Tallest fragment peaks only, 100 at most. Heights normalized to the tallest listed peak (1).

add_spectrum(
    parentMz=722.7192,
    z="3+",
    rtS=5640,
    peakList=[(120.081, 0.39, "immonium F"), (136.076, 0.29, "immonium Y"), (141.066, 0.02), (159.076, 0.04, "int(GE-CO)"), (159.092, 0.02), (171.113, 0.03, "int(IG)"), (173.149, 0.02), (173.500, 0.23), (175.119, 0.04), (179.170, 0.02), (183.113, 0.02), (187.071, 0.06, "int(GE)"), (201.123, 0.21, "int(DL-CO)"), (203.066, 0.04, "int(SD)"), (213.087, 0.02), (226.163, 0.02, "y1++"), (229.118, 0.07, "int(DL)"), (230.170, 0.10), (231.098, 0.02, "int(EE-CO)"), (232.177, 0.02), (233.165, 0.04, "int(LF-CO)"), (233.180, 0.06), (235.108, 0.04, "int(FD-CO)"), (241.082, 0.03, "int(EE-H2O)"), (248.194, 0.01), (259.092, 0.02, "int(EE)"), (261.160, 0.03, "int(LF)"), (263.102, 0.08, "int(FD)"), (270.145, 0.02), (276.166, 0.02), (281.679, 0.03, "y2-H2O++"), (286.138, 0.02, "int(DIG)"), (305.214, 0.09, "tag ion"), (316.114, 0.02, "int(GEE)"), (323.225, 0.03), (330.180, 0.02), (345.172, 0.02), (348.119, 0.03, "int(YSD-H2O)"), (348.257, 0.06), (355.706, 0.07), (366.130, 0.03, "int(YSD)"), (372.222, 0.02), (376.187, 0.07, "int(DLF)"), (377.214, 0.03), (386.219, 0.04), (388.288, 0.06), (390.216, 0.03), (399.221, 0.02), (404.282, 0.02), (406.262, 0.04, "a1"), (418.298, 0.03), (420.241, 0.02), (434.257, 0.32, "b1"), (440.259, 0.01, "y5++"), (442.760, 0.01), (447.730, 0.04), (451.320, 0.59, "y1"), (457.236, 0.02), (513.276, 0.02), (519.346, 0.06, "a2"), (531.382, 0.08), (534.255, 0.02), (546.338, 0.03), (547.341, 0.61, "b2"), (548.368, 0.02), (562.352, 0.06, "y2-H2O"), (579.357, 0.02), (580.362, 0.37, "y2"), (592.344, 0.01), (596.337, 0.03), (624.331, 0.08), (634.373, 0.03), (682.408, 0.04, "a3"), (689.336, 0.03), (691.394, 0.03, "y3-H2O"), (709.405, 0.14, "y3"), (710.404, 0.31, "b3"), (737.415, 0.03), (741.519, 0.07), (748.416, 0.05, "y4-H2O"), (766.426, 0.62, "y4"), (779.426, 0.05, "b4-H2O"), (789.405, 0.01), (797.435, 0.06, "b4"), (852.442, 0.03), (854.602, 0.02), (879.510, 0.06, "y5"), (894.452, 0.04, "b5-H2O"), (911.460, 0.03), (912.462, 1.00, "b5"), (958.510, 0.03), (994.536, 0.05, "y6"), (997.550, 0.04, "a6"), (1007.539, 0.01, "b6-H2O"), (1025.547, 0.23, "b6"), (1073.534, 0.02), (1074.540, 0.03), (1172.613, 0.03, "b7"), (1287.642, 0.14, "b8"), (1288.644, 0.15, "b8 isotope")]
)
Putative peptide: [+304.2071]-ELYSDLFDIGEEK[+304.2071], 0.99
PTMs: a TMTpro tag on the N-terminus and a TMTpro tag on K13 | Elemental formula: C86[13C]14H154N16[15N]4O32 | Theoretical neutral mass: 2165.1389 Da | Matched intensity: 79% | Bond coverage: 12 of 12 | Neutral mass: 2165.136 Da | Order taken from the database: none

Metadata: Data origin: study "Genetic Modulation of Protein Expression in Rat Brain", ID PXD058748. Organism of origin: Rattus norvegicus. Sample conditions: material: whole brain. The proteins underwent trypsin digestion. MS2 spectra: HCD, acquired on Orbitrap Fusion.